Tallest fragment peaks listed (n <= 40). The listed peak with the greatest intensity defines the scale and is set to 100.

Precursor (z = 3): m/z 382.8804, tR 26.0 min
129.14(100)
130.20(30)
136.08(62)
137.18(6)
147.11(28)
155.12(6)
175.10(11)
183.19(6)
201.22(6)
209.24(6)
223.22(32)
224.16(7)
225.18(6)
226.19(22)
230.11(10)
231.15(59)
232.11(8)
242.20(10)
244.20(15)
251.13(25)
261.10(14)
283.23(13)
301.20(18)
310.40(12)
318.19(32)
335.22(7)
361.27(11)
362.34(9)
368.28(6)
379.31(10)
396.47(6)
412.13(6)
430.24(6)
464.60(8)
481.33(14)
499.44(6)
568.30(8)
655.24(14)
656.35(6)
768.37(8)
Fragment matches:
ion	m/z
y1-H2O	129.14
immonium Y	136.08
b6^3	223.22
y3	318.19
y1	147.11
y3-NH3	301.20
y2-NH3	244.20
y4	481.33
y2	261.10
y6	655.24
b3-H2O	361.27
b2	242.20
b3	379.31
y5	568.30
y7	768.37
y6+i	656.35
Peptide call: IKHLSSYGNK
Confidence: almost certain
Could also be: n/a
Mods: none
Calculated mass: 1145.6193 Da
Error: +0.1 ppm
Explained intensity: 57%
Bond coverage: 8 of 9
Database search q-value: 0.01

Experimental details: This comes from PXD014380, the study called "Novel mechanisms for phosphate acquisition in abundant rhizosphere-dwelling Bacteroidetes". Sampled organism(s): Flavobacterium sp. 316. Experimental condition: strain: DSM2064 (UW101); treatment: phosphate deplete; dose: 50 µM KH2PO4; medium: Minimal A medium with glucose. Digestion of the proteins employed trypsin. Mass spectrometer used: Orbitrap Fusion ETD. Low-resolution MS/MS; allow 0.5 m/z on fragment masses.